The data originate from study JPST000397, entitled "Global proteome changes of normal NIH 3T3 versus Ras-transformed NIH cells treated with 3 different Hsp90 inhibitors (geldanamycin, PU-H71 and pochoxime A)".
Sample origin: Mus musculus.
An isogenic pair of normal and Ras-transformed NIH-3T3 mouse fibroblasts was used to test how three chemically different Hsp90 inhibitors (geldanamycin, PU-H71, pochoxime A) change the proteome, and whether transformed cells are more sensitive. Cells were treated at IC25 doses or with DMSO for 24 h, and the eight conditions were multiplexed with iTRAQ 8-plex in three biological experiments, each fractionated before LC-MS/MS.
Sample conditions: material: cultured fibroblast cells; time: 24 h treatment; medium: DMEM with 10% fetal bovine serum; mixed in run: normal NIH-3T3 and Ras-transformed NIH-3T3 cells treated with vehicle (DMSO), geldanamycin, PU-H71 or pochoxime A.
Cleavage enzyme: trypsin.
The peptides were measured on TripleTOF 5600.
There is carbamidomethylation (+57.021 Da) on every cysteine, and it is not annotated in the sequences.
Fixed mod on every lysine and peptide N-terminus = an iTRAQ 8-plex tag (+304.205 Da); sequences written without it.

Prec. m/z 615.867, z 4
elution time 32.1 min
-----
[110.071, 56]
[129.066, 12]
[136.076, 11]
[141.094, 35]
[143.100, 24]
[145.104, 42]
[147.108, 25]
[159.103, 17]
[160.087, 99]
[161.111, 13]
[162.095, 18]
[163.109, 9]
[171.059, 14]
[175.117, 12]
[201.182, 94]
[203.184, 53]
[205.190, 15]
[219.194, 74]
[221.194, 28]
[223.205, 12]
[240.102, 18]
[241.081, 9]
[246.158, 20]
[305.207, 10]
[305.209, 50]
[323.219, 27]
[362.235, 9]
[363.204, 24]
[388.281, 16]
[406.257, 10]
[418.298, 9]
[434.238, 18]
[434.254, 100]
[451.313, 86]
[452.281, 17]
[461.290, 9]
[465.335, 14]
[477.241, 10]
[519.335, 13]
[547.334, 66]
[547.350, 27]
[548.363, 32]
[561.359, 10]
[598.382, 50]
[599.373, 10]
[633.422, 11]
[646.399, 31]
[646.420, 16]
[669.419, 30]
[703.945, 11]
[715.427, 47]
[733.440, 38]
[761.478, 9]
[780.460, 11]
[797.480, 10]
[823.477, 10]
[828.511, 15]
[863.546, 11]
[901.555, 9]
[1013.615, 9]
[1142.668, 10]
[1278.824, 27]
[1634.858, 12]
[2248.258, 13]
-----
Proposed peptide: ELVSLKQEQQAFK
Conf.: 99%
Modified residues: only the fixed ones
Theoretical neutral mass: 2459.4516 Da
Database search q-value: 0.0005
Protein match: Cytoskeleton-associated protein 4 (Ckap4, Q8BMK4)
Species: Mus musculus
Order not shown by the fragments: L5-K6, E8-Q9
What each peak is:
434.25  b1
451.31  y1
547.33  b2
598.38  y2
305.21  intact tag
715.43  b4-H2O
733.44  b4
646.40  b3
669.42  y3
1278.82  b6
828.51  b5-H2O
519.34  a2
703.95  b7(2+)
780.46  y4-NH3
633.42  internal SLK
797.48  y4
406.26  a1
823.48  b9-H2O(2+)
761.48  internal SLKQ